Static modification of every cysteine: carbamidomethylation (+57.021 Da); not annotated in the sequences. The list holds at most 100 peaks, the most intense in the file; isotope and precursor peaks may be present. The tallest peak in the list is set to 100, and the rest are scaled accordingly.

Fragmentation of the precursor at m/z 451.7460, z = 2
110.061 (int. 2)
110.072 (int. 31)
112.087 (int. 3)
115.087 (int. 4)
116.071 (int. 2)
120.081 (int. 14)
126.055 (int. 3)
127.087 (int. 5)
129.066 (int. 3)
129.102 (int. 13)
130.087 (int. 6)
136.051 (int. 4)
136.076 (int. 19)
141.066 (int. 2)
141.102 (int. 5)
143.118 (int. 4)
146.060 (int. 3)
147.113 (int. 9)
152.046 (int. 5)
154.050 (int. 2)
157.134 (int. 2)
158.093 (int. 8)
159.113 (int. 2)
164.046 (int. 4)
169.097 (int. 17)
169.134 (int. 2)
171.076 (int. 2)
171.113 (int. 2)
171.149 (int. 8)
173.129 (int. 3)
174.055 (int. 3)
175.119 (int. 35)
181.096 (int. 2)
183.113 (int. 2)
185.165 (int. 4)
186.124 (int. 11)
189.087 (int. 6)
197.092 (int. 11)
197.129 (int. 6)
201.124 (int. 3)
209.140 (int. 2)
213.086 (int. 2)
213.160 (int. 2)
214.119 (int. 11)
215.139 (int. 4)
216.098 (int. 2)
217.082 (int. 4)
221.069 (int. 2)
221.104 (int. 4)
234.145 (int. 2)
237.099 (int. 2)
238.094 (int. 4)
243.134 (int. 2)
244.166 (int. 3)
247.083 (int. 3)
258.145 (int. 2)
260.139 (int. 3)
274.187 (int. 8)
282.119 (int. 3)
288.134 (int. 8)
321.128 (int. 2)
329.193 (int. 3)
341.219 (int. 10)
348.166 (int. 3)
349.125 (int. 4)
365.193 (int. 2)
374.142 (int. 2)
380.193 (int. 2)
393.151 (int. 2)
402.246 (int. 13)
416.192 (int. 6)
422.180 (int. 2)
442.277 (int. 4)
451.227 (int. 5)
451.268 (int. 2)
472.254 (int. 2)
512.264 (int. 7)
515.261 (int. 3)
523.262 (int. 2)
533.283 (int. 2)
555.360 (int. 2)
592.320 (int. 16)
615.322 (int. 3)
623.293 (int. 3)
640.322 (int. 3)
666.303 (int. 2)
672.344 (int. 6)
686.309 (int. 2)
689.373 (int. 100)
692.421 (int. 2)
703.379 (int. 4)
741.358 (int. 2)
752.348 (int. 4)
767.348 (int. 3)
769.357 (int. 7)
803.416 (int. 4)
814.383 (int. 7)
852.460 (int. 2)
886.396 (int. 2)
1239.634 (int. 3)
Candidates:
  VNPW(+3.99)QVR - 90%
Formula: C40H63N13O11
Calculated mass: 901.4770 Da
Bond coverage: 6 of 6
Annotated peaks:
  175.119 y1
  274.187 y2
  402.246 y3
  592.320 y4
  689.373 y5
  803.416 y6
  214.119 b2
  158.093 y1-NH3
  672.344 y5-NH3
  197.092 b2-NH3
  186.124 a2
  416.192 int PW(+3.99)Q
  515.261 int PW(+3.99)QV
  112.087 immonium R-NH3

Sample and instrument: The study's record names Spodoptera frugiperda and Trichoplusia ni. Sample conditions: strain: Sf21; material: cells; extract: tryptic peptides, high pH reversed-phase prefractionated; method: MaxQuant Andromeda peak list, HCD FTMS. The peptides result from digestion with trypsin. The software merged each recognised isotope cluster into one peak at charge 1.